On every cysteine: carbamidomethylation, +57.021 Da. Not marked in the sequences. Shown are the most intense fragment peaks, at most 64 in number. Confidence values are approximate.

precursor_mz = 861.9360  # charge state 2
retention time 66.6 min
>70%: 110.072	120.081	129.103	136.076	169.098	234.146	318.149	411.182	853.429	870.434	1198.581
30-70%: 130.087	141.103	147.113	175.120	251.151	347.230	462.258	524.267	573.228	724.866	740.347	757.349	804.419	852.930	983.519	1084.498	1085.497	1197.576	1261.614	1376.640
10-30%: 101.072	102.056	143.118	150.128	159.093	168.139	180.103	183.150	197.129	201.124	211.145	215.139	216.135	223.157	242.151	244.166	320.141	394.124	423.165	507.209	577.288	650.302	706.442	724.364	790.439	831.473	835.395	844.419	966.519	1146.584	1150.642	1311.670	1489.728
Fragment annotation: no ion series assigned
Shortlist: unidentified

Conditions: The digest was prepared with trypsin. Fragmentation by HCD; spectra measured on Q Exactive.